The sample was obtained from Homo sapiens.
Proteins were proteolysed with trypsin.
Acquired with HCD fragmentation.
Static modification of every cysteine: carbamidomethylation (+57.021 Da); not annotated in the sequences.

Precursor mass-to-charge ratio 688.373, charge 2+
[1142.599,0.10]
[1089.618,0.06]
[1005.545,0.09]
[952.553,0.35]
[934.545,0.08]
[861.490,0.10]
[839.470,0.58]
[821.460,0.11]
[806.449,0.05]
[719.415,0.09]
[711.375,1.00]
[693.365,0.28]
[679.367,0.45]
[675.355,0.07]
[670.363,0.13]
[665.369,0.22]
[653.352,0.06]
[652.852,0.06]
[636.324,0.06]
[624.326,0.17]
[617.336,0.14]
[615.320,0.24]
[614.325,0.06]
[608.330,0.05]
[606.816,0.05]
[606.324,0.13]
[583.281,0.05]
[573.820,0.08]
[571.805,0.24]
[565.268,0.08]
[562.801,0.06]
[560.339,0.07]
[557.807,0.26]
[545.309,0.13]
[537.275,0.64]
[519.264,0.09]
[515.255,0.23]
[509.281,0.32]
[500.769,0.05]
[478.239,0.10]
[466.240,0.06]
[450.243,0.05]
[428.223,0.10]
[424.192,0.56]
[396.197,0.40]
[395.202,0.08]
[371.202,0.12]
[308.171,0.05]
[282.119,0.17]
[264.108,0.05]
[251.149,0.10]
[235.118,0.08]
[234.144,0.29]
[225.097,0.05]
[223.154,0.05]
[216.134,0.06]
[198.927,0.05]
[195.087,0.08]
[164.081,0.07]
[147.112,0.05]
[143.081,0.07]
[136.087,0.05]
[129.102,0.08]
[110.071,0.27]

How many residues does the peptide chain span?
14 residues in total.

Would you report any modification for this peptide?
No modification to report.

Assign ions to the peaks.
147.112 → y1
234.144 → y2
371.202 → y3
428.223 → y4
515.255 → y5
614.325 → y6
711.375 → y7
839.470 → y8
952.553 → y9
1089.618 → y10
545.309 → y10(2+)
573.820 → y11(2+)
617.336 → y12(2+)
652.852 → y13(2+)
143.081 → b2
424.192 → b5
537.275 → b6
665.369 → b7
861.490 → b9
1005.545 → b11
1142.599 → b12
571.805 → b12(2+)
615.320 → b13(2+)
129.102 → y1-H2O
216.134 → y2-H2O
693.365 → y7-H2O
821.460 → y8-H2O
934.545 → y9-H2O
608.330 → y12-H2O(2+)
519.264 → b6-H2O
562.801 → b12-H2O(2+)
396.197 → a5
509.281 → a6
679.367 → precursor-H2O(2+)
195.087 → GH internal
223.154 → HL-CO internal
225.097 → HS internal
251.149 → HL internal
264.108 → SGH-H2O internal
282.119 → SGH internal
308.171 → GHL internal
395.202 → SGHL internal
478.239 → PVSGH internal
565.268 → PVSGHS internal
110.071 → imm. H
653.352 → y13(2+) iso1

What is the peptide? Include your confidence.
1) AASGHLKPVSGHSK (prob. 0.99)

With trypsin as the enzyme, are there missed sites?
No, none.